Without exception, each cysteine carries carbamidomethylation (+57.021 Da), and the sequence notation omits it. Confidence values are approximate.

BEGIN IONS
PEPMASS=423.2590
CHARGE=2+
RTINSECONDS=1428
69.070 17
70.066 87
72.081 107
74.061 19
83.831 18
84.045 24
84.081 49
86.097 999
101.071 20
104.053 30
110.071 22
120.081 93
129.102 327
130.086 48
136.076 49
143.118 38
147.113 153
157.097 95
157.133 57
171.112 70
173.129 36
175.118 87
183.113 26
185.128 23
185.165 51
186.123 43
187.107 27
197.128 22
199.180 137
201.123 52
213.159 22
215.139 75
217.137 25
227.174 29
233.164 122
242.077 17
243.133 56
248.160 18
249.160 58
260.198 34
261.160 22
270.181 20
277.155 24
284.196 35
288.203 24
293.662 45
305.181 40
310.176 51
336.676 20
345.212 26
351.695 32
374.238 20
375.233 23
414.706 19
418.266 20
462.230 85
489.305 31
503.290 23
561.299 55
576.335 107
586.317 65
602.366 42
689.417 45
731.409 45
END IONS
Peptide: GVISAIGTK
Assignment confidence: 0.99
Runners-up: nothing close
Mods: none | Molecular formula: C37H68N10O12 | Monoisotopic mass: 844.5018 Da | Mass error: +1.9 ppm | Source protein: Rieske domain-containing protein (PSYICH_LOCUS3349, A0A9P0CKT7) | Order not shown by the fragments: G1-V2
What each peak is: 147.113 (y1), 248.160 (y2), 305.181 (y3), 418.266 (y4), 489.305 (y5), 576.335 (y6), 689.417 (y7), 345.212 (y7(2+)), 157.097 (b2), 270.181 (b3), 130.086 (y1-NH3), 201.123 (y4-NH3(2+)), 129.102 (a2), 143.118 (int(IG-CO)), 157.133 (int(AI-CO)), 171.112 (int(IG)), 185.128 (int(AI)), 185.165 (int(VI-CO)), 213.159 (int(VI)), 72.081 (V immonium), 74.061 (T immonium), 84.081 (K-NH3 immonium), 86.097 (L/I immonium)

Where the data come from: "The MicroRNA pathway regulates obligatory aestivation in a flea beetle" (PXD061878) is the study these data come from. Species: Psylliodes chrysocephalus. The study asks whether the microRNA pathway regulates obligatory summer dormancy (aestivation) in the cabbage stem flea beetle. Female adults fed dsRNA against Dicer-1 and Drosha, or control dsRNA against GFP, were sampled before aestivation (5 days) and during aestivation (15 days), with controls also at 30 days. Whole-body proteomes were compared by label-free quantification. The sample: material: whole body, adult females (pool of 4). Digest: trypsin. Fragmentation: HCD; instrument: Q Exactive.